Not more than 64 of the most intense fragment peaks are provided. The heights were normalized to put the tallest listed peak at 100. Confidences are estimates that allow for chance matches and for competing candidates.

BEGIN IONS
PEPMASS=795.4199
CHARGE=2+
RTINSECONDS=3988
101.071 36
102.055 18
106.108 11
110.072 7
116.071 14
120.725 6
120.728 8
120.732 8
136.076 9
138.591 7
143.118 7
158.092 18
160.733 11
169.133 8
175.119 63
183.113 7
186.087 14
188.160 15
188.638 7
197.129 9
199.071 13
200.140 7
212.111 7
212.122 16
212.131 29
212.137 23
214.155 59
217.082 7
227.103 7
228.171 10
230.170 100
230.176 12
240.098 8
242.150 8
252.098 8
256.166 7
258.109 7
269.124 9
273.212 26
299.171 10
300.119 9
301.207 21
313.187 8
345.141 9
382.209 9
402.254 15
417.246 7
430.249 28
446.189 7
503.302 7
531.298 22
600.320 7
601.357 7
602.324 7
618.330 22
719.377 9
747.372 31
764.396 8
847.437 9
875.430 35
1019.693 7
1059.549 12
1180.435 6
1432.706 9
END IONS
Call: [TMT6plex]-AETSEQLANLER
Assignment confidence: 99%
PTMs: a TMT 6/10/11-plex tag on the N-terminus; Formula: C63[13C]4H113N18[15N]O25; Monoisotopic mass: 1588.8260 Da; Share of listed intensity explained: 55%; Cleavages seen: 10 of 11; Protein match: Chromatin modification-related protein MEAF6 (Eaf6, Q9VRN3); Protein positions: 46-57; Species: Drosophila melanogaster; Order not shown by the fragments: L10-E11
Identified fragments: 175.119 [y1], 417.246 [y3], 602.324 [y5], 301.207 [b1], 430.249 [b2], 531.298 [b3], 618.330 [b4], 747.372 [b5], 875.430 [b6], 1059.549 [b8], 158.092 [y1-NH3], 600.320 [b4-H2O], 273.212 [a1], 402.254 [a2], 503.302 [a3], 719.377 [a5], 847.437 [a6], 299.171 [int LAN], 313.187 [int QLA], 345.141 [int SEQ], 446.189 [int TSEQ], 101.071 [Q immonium], 102.055 [E immonium], 230.170 [whole tag]

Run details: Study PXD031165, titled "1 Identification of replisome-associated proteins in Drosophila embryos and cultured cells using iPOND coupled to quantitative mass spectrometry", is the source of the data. Taxonomy: Drosophila melanogaster. Recorded for this sample: material: whole embryos; time: 3-5 h after egg laying (post-MZT); extract: iPOND streptavidin pull-down of EdU-labelled nascent chromatin; multiplexed conditions: EdU pulse and thymidine chase replicates. Proteolysis: trypsin. Fragmentation: HCD.